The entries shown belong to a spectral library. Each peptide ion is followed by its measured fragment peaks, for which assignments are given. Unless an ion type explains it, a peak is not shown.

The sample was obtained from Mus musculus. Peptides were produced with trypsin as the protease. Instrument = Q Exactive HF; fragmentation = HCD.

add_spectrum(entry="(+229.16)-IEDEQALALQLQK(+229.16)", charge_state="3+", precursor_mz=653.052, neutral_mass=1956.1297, data=[(101.071,189,"immonium Q"),(102.055,151,"immonium E"),(157.133,113,"int AL-CO"),(185.128,96,"int AL"),(214.155,41,"int LQ-CO"),(230.170,403,"cleaved tag"),(242.150,126,"int LQ"),(245.077,44,"int ED"),(315.259,53,"a1"),(343.254,128,"b1"),(376.275,565,"y1"),(472.297,162,"b2"),(486.323,62,"y2-H2O"),(487.307,164,"y2-NH3"),(504.334,631,"y2"),(587.323,438,"b3"),(617.418,488,"y3"),(688.371,44,"a4"),(716.366,435,"b4"),(728.449,136,"y4-NH3"),(745.477,194,"y4"),(816.430,154,"a5"),(844.424,601,"b5"),(858.560,69,"y5"),(887.467,127,"a6"),(915.461,999,"b6"),(929.599,52,"y6"),(1028.545,212,"b7"),(1099.583,164,"b8")])
Match confidence: 99%

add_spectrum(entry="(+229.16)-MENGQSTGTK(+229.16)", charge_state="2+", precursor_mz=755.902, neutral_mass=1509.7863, data=[(230.170,999,"cleaved tag"),(333.216,158,"a1"),(361.210,213,"b1"),(376.276,235,"y1"),(462.259,124,"a2"),(477.323,95,"y2"),(490.253,197,"b2"),(534.345,216,"y3"),(576.299,52,"a3"),(604.296,153,"b3"),(635.393,127,"y4"),(661.318,80,"b4"),(722.425,239,"y5"),(746.896,50,"prec-H2O++"),(747.388,140,"prec-NH3++"),(761.382,126,"a5"),(789.376,210,"b5"),(850.481,47,"y6"),(876.408,124,"b6"),(907.504,112,"y7"),(977.455,92,"b7"),(1021.546,127,"y8"),(1034.476,73,"b8"),(1135.526,61,"b9"),(1150.588,107,"y9")])
Match confidence: 99%

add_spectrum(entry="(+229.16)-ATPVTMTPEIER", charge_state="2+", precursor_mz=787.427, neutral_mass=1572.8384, data=[(104.053,82,"immonium M"),(175.119,739,"y1"),(199.108,139,"int TP"),(227.103,307,"int PE"),(230.170,999,"cleaved tag"),(273.212,475,"a1"),(287.135,92,"y2-NH3"),(298.176,135,"int TPV"),(301.207,905,"b1"),(340.187,118,"int PEI"),(374.260,350,"a2"),(384.244,80,"b2-H2O"),(402.255,704,"b2"),(417.245,288,"y3"),(469.229,91,"int PEIE"),(570.381,92,"a4"),(598.376,245,"b4"),(626.314,193,"y5-NH3"),(643.341,230,"y5"),(681.413,114,"b5-H2O"),(699.424,287,"b5"),(744.389,102,"y6"),(830.464,212,"b6"),(875.429,134,"y7"),(931.512,202,"b7"),(976.476,222,"y8"),(1157.606,90,"b9"),(1172.599,744,"y10"),(1273.646,165,"y11")])
Match confidence: 99%